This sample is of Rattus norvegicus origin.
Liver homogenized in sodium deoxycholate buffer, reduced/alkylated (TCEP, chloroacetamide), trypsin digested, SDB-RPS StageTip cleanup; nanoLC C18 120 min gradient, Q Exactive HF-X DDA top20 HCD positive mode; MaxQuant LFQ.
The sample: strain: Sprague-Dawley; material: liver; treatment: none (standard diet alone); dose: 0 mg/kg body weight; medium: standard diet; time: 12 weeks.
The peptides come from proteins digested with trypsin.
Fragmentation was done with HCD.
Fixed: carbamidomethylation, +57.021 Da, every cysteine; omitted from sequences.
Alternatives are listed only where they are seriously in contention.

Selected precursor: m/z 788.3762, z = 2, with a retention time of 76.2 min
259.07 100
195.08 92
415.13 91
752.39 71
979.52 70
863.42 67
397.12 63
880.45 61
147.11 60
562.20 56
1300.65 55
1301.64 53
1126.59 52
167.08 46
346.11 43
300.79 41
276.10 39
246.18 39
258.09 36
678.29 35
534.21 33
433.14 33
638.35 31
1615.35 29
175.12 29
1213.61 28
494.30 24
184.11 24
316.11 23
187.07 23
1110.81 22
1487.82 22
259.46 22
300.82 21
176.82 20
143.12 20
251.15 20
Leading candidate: QM[+15.9949]SSFVQNGSTFVK
Match probability: 99%
Could also be: none close
Mods: oxidation on M2
Formula: C68H106N18O23S
Calculated monoisotopic mass: 1574.7399 Da
Organism: Rattus norvegicus
Order not fixed by the main ion series: Q1-M2, G9-S10, T11-F12
Peak assignments: y1 at 147.11; y2 at 246.18; y4 at 494.30; y6 at 638.35; y7 at 752.39; y8 at 880.45; y9 at 979.52; y10 at 1126.59; y11 at 1213.61; y12 at 1300.65; b2 at 276.10; y8-NH3 at 863.42; b2-H2O at 258.09; b2-NH3 at 259.07; b3-NH3 at 346.11; b4-NH3 at 433.14; b6-H2O at 678.29